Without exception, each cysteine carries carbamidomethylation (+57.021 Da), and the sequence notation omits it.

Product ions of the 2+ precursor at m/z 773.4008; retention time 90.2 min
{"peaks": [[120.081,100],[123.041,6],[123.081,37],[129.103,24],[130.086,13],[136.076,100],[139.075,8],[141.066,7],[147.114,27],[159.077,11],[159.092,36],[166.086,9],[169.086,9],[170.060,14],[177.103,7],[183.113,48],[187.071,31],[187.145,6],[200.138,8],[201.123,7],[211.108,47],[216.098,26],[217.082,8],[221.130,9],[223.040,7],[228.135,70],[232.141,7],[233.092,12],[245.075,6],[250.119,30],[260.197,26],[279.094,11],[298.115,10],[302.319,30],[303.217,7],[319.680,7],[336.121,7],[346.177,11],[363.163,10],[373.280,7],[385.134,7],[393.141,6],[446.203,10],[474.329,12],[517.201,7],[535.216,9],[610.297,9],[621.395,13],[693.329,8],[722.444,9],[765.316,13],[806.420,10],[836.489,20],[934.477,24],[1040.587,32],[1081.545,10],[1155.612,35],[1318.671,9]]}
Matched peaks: 147.114 [y1], 260.197 [y2], 373.280 [y3], 474.329 [y4], 621.395 [y5], 722.444 [y6], 836.489 [y7], 1040.587 [y9], 1155.612 [y10], 1318.671 [y11], 228.135 [b2], 129.103 [y1-H2O], 130.086 [y1-NH3], 211.108 [b2-NH3], 200.138 [a2], 216.098 [int NT], 336.121 [int YDG], 393.141 [int NYD], 120.081 [immonium F], 136.076 [immonium Y]
Match: LNYDGFNTFTILK (high)
Molecular formula: C73H108N16O21
Precursor mass error: -0.3 ppm
Matched intensity: 54%
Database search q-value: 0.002
Source protein: Major urinary protein 21 (Mup21, Q80YX8)
Location: 101-113
Observed mass: 1544.787 Da

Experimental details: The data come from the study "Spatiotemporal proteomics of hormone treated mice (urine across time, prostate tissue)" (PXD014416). The specimen is from Mus musculus. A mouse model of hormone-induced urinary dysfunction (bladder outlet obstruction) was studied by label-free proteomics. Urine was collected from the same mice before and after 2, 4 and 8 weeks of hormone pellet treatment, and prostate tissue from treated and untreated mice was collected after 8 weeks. Sample conditions: material: urine; treatment: untreated (before hormone pellet); time: 0 weeks. The peptides come from proteins digested with trypsin. Precursors were fragmented using HCD; instrument: Q Exactive.